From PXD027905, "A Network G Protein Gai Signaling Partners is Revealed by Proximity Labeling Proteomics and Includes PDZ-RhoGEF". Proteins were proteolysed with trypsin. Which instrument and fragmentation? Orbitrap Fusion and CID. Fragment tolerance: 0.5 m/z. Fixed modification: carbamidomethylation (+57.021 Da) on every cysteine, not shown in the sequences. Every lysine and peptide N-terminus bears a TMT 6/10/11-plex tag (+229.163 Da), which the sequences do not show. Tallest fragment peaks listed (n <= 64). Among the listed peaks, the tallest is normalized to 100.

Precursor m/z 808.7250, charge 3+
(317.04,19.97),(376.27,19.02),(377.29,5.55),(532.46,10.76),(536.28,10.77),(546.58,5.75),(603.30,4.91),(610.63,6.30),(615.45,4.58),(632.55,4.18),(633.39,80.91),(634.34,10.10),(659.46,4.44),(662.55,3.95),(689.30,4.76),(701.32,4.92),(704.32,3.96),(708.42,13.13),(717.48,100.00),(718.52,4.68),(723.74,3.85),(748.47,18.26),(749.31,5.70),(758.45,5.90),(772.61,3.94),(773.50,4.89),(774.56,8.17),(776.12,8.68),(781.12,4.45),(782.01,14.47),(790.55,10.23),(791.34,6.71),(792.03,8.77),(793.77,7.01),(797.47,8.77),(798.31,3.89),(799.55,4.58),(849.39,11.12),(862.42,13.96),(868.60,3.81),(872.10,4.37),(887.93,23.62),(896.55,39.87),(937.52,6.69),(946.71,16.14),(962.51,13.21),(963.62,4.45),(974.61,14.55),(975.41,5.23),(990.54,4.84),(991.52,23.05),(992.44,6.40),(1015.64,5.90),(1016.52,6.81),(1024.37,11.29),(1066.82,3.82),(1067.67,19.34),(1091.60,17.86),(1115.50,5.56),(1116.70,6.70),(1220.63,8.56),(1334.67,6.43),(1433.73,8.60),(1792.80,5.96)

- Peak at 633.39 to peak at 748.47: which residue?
  Observed difference: 115.08. Matching residue: aspartate (D). Residue mass: 115.03.

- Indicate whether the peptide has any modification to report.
  None.

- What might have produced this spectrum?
  VSCLCLEENVENDPCK
Confidence in the match: confident

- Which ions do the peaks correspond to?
  376.27 y1, 536.28 y2, 633.39 y3, 317.04 y3(2+), 748.47 y4, 862.42 y5, 991.52 y6, 868.60 y12(2+), 689.30 b4, 849.39 b5, 962.51 b6, 1091.60 b7, 1220.63 b8, 1334.67 b9, 1433.73 b10, 717.48 b10(2+), 782.01 b11(2+), 896.55 b13(2+), 615.45 y3-H2O, 708.42 b10-H2O(2+), 377.29 y1 M+1, 634.34 y3 M+1, 749.31 y4 M+1, 963.62 b6 M+1, 992.44 y6 M+1